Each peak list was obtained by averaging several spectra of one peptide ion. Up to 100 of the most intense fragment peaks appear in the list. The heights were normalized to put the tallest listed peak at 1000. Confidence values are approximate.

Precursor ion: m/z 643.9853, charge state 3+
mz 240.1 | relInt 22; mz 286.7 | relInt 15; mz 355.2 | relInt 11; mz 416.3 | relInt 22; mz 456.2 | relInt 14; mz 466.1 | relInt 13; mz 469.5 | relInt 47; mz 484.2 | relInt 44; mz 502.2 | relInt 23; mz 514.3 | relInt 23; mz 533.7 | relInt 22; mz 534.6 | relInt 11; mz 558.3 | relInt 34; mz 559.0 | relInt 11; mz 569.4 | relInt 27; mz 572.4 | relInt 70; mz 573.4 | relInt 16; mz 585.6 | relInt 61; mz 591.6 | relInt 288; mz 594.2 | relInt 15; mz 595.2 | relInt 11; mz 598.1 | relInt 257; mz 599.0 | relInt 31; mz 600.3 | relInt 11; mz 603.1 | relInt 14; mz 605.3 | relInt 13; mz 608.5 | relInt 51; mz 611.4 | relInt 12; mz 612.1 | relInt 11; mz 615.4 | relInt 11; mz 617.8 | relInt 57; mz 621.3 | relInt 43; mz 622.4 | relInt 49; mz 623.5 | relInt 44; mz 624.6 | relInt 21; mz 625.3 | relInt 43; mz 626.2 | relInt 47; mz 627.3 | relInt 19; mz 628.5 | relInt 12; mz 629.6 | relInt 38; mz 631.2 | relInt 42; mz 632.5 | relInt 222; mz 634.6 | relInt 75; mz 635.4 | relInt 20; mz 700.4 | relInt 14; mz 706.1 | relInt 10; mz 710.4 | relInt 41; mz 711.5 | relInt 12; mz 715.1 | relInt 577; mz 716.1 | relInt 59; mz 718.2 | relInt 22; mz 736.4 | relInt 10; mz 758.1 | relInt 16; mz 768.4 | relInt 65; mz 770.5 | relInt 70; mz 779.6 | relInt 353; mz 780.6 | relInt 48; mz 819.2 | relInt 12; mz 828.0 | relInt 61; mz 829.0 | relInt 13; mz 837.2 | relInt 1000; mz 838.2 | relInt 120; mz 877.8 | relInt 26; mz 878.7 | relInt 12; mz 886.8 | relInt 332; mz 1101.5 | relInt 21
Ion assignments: b3-H2O 240.1, y7^2 469.5, b5-H2O 484.2, b5 502.2, y8^2 533.7, y9^2 569.4, y4 572.4, y4 M+1 573.4, y15^3 591.6, y10^2 598.1, b12^2 622.4, b6-H2O 631.2, y11-H2O^2 632.5, y12^2 715.1, y13^2 779.6, y14^2 837.2, y15^2 886.8
Interpretation: GTVDEFSGAEHIDQLRR (secure, 99%)
Formula: C81H128N26O29; Protein: Xaa-Pro aminopeptidase 2 (Xpnpep2, Q99MA2); Location: 390-406; Stretches of unproven order: G1-T2, F6-S7, H11-I12, Q14-R17

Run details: Sample organism: Rattus norvegicus. Fragmentation by CID. MS2 resolution: low (0.5 m/z tolerance).